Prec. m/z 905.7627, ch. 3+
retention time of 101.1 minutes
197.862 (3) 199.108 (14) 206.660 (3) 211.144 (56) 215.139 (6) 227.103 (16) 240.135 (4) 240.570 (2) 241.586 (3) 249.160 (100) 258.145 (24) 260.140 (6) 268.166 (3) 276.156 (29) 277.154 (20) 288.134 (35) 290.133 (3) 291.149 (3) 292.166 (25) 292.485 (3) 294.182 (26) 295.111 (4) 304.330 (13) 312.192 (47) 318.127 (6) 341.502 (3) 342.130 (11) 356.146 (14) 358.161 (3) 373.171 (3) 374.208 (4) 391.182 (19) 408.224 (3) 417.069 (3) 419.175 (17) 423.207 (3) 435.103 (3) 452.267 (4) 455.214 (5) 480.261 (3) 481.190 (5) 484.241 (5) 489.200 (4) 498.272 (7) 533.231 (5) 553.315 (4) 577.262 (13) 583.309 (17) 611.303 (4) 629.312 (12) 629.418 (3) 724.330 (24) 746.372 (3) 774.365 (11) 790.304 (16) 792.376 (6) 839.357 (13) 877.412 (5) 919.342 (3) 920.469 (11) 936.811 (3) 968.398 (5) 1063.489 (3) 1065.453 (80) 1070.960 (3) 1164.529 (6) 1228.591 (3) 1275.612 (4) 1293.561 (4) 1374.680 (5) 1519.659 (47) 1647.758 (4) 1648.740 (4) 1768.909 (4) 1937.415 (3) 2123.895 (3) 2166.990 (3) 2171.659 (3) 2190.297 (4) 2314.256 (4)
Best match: no confident match
Measured neutral mass: 2714.266 Da

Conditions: Digestion of the proteins employed trypsin. The data come from Q Exactive.